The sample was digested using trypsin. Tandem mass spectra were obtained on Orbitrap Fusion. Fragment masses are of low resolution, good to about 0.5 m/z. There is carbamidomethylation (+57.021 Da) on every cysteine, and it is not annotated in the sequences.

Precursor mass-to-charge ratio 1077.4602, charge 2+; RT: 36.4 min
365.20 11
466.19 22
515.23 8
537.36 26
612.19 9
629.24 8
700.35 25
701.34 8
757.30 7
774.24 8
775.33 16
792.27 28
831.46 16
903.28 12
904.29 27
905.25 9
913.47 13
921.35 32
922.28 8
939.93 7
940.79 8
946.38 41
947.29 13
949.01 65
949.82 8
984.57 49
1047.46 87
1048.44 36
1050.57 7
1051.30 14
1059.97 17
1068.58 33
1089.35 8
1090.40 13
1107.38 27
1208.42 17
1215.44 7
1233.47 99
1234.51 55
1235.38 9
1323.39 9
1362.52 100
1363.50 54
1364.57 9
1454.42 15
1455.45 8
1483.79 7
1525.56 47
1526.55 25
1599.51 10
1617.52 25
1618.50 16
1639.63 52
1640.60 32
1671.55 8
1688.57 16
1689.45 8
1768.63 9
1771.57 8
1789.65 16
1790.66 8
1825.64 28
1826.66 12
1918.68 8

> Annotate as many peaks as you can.
365.20 [y3], 466.19 [y4], 537.36 [y5], 700.35 [y6], 831.46 [y7], 946.38 [y8], 1047.46 [y9], 1233.47 [y10], 1362.52 [y11], 1525.56 [y12], 1639.63 [y13], 1768.63 [y14], 1825.64 [y15], 913.47 [y15²⁺], 949.01 [y16²⁺], 984.57 [y17²⁺], 515.23 [b6], 629.24 [b7], 792.27 [b8], 921.35 [b9], 1107.38 [b10], 1208.42 [b11], 1323.39 [b12], 1454.42 [b13], 1617.52 [b14], 1688.57 [b15], 1789.65 [b16], 1215.44 [y10-H2O], 939.93 [y16-H2O²⁺], 612.19 [b7-NH3], 774.24 [b8-H2O], 775.33 [b8-NH3], 903.28 [b9-H2O], 904.29 [b9-NH3], 1089.35 [b10-H2O], 1090.40 [b10-NH3], 1599.51 [b14-H2O], 1671.55 [b15-NH3], 1771.57 [b16-H2O], 1918.68 [b17-H2O], 1068.58 [parent-H2O²⁺], 701.34 [y6 13C], 905.25 [b9-NH3 13C], 922.28 [b9 13C], 947.29 [y8 13C], 1048.44 [y9 13C], 1234.51 [y10 13C], 1363.50 [y11 13C], 1455.45 [b13 13C], 1526.55 [y12 13C], 1618.50 [b14 13C], 1640.60 [y13 13C], 1689.45 [b15 13C], 1790.66 [b16 13C], 1826.66 [y15 13C]

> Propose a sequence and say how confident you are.
DAAAGENYEWTDMYATFAK
Reliability: 0.99

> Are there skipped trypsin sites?
The peptide contains none.